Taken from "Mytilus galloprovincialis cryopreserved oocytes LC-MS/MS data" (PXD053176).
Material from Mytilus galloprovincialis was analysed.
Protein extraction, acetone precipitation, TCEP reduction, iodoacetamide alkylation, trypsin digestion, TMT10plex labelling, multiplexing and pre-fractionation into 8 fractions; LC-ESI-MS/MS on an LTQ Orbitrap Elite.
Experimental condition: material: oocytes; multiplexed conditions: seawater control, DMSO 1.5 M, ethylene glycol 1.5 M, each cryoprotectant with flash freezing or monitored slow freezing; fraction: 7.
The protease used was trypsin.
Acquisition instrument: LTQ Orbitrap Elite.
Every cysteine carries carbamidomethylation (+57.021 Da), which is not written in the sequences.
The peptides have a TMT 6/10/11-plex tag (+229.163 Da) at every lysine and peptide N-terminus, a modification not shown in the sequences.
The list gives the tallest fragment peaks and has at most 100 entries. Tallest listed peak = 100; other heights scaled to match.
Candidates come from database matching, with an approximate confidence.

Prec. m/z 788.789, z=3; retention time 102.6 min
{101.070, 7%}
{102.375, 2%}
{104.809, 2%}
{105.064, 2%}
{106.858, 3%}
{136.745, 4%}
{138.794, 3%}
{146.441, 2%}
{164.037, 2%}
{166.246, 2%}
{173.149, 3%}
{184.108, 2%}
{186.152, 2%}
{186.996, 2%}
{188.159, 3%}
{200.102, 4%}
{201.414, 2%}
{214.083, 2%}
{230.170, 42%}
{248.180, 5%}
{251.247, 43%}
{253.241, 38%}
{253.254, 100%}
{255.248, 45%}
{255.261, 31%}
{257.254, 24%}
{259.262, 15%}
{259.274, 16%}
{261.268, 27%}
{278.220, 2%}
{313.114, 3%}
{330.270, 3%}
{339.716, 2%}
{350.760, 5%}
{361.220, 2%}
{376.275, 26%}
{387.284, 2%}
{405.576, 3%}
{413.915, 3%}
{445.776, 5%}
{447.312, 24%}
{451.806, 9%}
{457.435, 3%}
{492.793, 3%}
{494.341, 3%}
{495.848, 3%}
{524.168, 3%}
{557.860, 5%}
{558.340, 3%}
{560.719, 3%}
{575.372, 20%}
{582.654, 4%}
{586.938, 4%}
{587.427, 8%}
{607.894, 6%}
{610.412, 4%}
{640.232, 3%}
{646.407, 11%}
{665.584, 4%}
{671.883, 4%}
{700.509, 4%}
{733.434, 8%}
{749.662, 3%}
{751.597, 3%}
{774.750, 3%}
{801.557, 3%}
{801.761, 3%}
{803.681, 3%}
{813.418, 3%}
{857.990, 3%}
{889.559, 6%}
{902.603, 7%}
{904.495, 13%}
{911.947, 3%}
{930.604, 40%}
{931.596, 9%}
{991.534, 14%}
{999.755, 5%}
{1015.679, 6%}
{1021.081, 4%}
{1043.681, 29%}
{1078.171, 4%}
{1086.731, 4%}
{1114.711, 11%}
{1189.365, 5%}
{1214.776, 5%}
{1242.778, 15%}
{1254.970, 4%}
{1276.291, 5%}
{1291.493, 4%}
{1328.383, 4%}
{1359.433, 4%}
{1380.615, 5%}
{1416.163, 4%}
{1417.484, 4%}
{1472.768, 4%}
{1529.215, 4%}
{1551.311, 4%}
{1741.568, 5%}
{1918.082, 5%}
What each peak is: 376.28 -> y1 +K | 447.31 -> y2 +A | 575.37 -> y3 +Q | 646.41 -> y4 +A | 733.43 -> y5 +S | 904.50 -> y7 +GN | 991.53 -> y8 +S | 587.43 -> b1 +K | 700.51 -> b2 +L | 350.76 -> b2++ | 801.56 -> b3 +T | 930.60 -> b4 +E | 1043.68 -> b5 +I | 1114.71 -> b6 +A | 557.86 -> b6++ | 1242.78 -> b7 +Q | 558.34 -> y3-NH3 | 902.60 -> a4 | 1086.73 -> a6 | 1214.78 -> a7 | 101.07 -> immonium Q | 230.17 -> whole tag
Best candidate: KLTEIAQMSGNSAQAK - 0.99
Chemical formula: C93[13C]12H181N24[15N]3O31S | Theoretical neutral mass: 2363.3451 Da | Share of listed intensity explained: 34% | Backbone bonds with an ion: 14 of 15 | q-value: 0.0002 | Taxon: Mytilus galloprovincialis | Neutral mass: 2363.345 Da | Residues the ladder does not order: G10-N11